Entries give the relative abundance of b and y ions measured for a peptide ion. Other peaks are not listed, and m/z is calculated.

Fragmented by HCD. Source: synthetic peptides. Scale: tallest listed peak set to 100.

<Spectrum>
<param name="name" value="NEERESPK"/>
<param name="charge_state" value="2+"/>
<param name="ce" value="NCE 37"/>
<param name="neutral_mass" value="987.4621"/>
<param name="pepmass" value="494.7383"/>
<masses>147.113 244.093 244.166 308.674 329.643 331.198 373.196 437.717 460.240 529.237 616.341 658.279 745.311 842.364 874.427</masses>
<heights>31 21 92 3 3 21 24 23 7 15 16 26 100 4 23</heights>
<assignment>"y1" "b2" "y2" "y5(2+)" "b5(2+)" "y3" "y6(2+)" "y7(2+)" "y4" "b4" "y5" "b5" "b6" "b7" "y7"</assignment>
</Spectrum>

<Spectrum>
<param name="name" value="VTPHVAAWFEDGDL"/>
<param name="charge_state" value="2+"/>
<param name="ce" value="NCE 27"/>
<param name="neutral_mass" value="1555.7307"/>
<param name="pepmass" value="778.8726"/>
<masses>132.102 201.123 247.129 304.150 419.177 431.732 435.235 505.266 534.303 548.220 569.788 605.341 627.301 655.812 676.378 678.815 695.288 862.457 881.368 952.405 1009.525 1023.442 1138.568 1253.595 1310.616 1356.622 1425.643</masses>
<heights>36 52 46 12 29 6 15 10 29 24 12 34 9 9 70 13 33 100 11 3 66 2 48 24 15 20 22</heights>
<assignment>"y1" "b2" "y2" "y3" "y4" "b8(2+)" "b4" "b9(2+)" "b5" "y5" "b10(2+)" "b6" "b11(2+)" "b12(2+)" "b7" "y12(2+)" "y6" "b8" "y7" "y8" "b9" "y9" "b10" "b11" "b12" "y12" "b13"</assignment>
</Spectrum>

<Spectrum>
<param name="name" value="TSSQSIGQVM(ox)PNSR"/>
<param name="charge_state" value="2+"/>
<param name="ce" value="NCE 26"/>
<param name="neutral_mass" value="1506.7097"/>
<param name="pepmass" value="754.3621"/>
<masses>175.119 189.087 262.151 376.194 404.178 473.247 491.210 552.777 604.294 616.806 620.282 660.322 661.315 703.838 719.350 789.374 847.409 888.442 904.431 1017.515 1035.478 1104.547 1232.605 1319.637</masses>
<heights>3 6 3 1 9 61 9 1 9 5 36 9 2 1 21 4 14 9 100 24 10 27 2 2</heights>
<assignment>"y1" "b2" "y2" "y3" "b4" "y4" "b5" "y10(2+)" "b6" "y11(2+)" "y5" "y12(2+)" "b7" "y13(2+)" "y6" "b8" "y7" "b9" "y8" "y9" "b10" "y10" "y11" "y12"</assignment>
</Spectrum>